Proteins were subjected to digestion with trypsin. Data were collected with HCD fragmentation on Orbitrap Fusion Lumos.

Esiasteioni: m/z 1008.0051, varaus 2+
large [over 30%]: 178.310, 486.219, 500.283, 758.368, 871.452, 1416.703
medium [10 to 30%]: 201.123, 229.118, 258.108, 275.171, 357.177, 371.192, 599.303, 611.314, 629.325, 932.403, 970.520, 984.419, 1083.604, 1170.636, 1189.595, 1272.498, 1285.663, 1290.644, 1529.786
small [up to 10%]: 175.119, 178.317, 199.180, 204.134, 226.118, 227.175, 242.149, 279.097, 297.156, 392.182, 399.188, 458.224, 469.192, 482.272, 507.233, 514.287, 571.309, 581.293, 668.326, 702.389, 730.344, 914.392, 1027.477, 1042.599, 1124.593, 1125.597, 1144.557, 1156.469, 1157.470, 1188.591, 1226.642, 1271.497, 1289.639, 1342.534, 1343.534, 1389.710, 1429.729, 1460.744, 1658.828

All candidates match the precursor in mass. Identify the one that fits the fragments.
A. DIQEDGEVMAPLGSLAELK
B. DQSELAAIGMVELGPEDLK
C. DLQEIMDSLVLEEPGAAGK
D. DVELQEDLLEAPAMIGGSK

Chosen: C (DLQEIMDSLVLEEPGAAGK). Matched fragment ions of the b and y series: 5 for A, 0 for B, 20 for C and 0 for D.

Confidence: 0.99
Fragment matches: 204.134 = y2, 275.171 = y3, 500.283 = y6, 629.325 = y7, 758.368 = y8, 871.452 = y9, 970.520 = y10, 1083.604 = y11, 1170.636 = y12, 1285.663 = y13, 1416.703 = y14, 1529.786 = y15, 1658.828 = y16, 229.118 = b2, 357.177 = b3, 486.219 = b4, 599.303 = b5, 730.344 = b6, 932.403 = b8, 1144.557 = b10, 611.314 = y7-18, 469.192 = b4-17, 581.293 = b5-18, 914.392 = b8-18, 1027.477 = b9-18, 201.123 = a2, 458.224 = a4, 571.309 = a5, 226.118 = internal PGA, 242.149 = internal LQ, 258.108 = internal QE, 297.156 = internal PGAA, 371.192 = internal LQE
Apparently also in the isolation window: LLASEIYDILQSSNMADGDSFNEMNSR/3 at m/z 1007.46, with 175.119 = y1, 227.175 = b2, 507.233 = y4, 514.287 = b5, 984.419 = y8, 1156.469 = y10, 1271.497 = y11, 1342.534 = y12